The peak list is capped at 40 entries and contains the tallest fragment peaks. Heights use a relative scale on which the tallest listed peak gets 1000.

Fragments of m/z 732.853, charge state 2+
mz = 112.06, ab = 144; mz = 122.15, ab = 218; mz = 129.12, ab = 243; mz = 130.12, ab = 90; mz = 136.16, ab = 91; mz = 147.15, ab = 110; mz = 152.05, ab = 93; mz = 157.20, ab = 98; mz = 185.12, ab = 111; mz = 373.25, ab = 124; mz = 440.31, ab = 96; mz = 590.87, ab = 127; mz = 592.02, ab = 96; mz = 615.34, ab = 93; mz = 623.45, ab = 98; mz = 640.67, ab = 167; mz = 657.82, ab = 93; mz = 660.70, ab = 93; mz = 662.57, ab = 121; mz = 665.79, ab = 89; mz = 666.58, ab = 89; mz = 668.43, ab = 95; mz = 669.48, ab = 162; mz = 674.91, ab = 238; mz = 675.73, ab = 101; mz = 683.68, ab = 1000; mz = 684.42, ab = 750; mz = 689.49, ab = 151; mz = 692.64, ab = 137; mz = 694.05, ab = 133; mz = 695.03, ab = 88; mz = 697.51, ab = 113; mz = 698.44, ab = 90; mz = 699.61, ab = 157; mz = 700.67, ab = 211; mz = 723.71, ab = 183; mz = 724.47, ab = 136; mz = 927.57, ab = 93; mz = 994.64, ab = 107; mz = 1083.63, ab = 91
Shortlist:
  KQT[Phospho]LVPDTEEPK - 0.45
  KQTLVPDT[Phospho]EEPK - 0.15
  ES[Phospho]QGSGTAVRKHK - 0.05
  anything else - 0.35
Neutral mass: 1463.691 Da
Marked peaks, assuming the first: 683.68 (p-98^2), 129.12 (y1-18), 723.71 (p-18^2), 373.25 (y3), 147.15 (y1), 994.64 (b9-98)

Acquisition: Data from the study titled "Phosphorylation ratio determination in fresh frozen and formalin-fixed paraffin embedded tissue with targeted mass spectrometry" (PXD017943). The material is from Homo sapiens. Sample conditions: material: formalin-fixed paraffin-embedded brain tissue; clinical group: normal brain. Acquisition instrument: Orbitrap Fusion Lumos. Low-resolution MS/MS; allow 0.5 m/z on fragment masses.